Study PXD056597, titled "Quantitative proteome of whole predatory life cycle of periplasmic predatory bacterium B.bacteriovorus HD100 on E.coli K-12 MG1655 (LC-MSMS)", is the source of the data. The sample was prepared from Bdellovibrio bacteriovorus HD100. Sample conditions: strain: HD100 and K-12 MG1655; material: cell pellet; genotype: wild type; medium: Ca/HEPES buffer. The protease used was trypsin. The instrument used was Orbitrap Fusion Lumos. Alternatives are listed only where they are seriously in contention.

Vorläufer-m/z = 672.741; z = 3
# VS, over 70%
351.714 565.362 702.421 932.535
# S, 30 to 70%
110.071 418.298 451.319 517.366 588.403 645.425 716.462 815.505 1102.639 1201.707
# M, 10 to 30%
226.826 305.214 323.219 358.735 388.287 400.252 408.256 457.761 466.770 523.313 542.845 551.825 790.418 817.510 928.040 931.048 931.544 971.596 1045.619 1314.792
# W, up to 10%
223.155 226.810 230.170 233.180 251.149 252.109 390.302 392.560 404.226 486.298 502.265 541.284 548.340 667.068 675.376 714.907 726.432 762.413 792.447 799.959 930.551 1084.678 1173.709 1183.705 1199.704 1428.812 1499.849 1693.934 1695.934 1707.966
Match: [TMTpro]-LVAGATDLGVLHNK[TMTpro] [99%]
Molecular formula: C78[13C]14H156N20[15N]4O25; Theoretical neutral mass: 2015.2025 Da; Protein: Xanthine dehydrogenase (xdhA, Q6MJY3); Position in protein: 228-241; Taxon: Bdellovibrio bacteriovorus; Order not fixed by the main ion series: none
Ions assigned: 110.071 imm. H | 223.155 int. LH-CO | 251.149 int. LH | 252.109 int. HN | 305.214 intact tag | 351.714 y3²⁺ | 390.302 a1 | 408.256 y4²⁺ | 418.298 b1 | 451.319 y1 | 486.298 y6²⁺ | 517.366 b2 | 542.845 y7²⁺ | 548.340 y2-NH3 | 565.362 y2 | 588.403 b3 | 645.425 b4 | 667.068 precursor-NH3³⁺ | 702.421 y3 | 714.907 y11²⁺ | 716.462 b5 | 726.432 b12²⁺ | 799.959 y13²⁺ | 815.505 y4 | 817.510 b6 | 932.535 b7 | 971.596 y6 | 1045.619 b8 | 1084.678 y7 | 1102.639 b9 | 1173.709 a10 | 1183.705 b10-H2O | 1199.704 y8 | 1201.707 b10 | 1314.792 b11 | 1428.812 y11 | 1499.849 y12